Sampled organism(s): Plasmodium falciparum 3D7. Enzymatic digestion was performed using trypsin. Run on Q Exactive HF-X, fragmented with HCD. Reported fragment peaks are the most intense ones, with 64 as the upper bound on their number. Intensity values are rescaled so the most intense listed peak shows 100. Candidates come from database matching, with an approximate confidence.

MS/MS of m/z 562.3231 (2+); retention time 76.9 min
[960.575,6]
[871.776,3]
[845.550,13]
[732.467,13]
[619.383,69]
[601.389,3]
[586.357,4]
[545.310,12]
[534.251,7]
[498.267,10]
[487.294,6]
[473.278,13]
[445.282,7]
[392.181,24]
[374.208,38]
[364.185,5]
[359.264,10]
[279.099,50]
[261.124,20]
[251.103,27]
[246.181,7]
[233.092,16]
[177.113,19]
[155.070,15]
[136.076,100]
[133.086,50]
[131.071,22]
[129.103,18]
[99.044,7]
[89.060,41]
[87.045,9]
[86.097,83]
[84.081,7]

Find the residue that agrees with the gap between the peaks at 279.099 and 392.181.
The gap equals 113.082 and corresponds to leucine or isoleucine (L/I), which has a residue mass of 113.084.

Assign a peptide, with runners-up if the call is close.
1. YDLIPYLVK [confident, 99%]

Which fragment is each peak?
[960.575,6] y8
[871.776,3] none
[845.550,13] y7
[732.467,13] y6
[619.383,69] y5
[601.389,3] none
[586.357,4] none
[545.310,12] none
[534.251,7] none
[498.267,10] none
[487.294,6] internal LIPY
[473.278,13] internal PYLV
[445.282,7] none
[392.181,24] b3
[374.208,38] internal IPY
[364.185,5] a3
[359.264,10] y3
[279.099,50] b2
[261.124,20] internal PY
[251.103,27] a2
[246.181,7] y2
[233.092,16] none
[177.113,19] none
[155.070,15] none
[136.076,100] Y immonium
[133.086,50] none
[131.071,22] none
[129.103,18] y1-H2O
[99.044,7] none
[89.060,41] none
[87.045,9] none
[86.097,83] L/I immonium
[84.081,7] K-NH3 immonium

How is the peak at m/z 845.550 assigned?
The signal at m/z 845.550 is annotated y7: the last 7 residues (LIPYLVK), charge 1+.

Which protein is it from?
Translation initiation factor eIF2B subunit gamma (PF3D7_1326400, A0A5K1K977), residues 261 to 269.